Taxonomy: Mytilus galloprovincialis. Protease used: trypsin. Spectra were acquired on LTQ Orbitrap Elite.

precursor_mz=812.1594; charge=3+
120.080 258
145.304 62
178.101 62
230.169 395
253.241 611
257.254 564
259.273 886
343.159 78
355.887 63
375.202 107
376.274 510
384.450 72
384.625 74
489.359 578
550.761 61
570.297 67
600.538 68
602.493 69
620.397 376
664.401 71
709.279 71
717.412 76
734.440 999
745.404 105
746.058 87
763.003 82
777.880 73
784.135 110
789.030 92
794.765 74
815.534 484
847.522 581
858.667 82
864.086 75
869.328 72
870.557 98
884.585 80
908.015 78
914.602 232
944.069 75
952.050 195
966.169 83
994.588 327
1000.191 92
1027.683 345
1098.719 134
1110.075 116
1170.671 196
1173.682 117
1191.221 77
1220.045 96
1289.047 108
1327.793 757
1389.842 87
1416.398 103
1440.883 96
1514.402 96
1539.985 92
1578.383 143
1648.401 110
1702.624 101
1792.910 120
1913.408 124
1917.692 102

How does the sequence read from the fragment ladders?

The precursor ion (m/z 812.1594, charge 3+) has a neutral mass of 2433.456 Da.

y-ion series, C-terminus onward, starting at 19.018 (water plus a proton):
y1 376.274: +357.256 = K(+229.16)
y2 489.359: +113.085 = L/I
y3 620.397: +131.038 = M
y4 734.440: +114.043 = N
y5 847.522: +113.082 = L/I
y6 994.588: +147.066 = F
Last y ion to whole peptide (MH+): 1439.88 = a gap of unknown composition

Reading from the N-terminal end, the b series starts at a proton (1.007):
b ion 815.534: +814.527 = a gap of unknown composition
b ion 914.602: +99.068 = V
b ion 1027.683: +113.081 = L/I
b ion 1098.719: +71.036 = A
b ion 1327.793: +229.074 = a gap that fits D + N (order open)
b ion 1440.883: +113.090 = L/I

From these steps alone: <814.527>VLA<229.074>LFLNMLK[TMT6plex]. Each L may be isoleucine.

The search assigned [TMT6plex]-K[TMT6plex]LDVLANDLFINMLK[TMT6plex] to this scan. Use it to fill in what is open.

814.527 Da is [TMT6plex]-K[TMT6plex]LD, whose residues add up to 814.532.
229.074 Da is ND, whose residues add up to 229.070.
Peptide mass: 2433.464 Da (calculated).

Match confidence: 99%
Ion assignments: 120.080 is imm F, 230.169 is whole tag, 343.159 is internal-NDL, 375.202 is internal-FIN, 376.274 is y1, 489.359 is y2, 620.397 is y3, 664.401 is b8(2+), 717.412 is y4-NH3, 734.440 is y4, 815.534 is b3, 847.522 is y5, 914.602 is b4, 994.588 is y6, 1027.683 is b5, 1098.719 is b6, 1327.793 is b8, 1440.883 is b9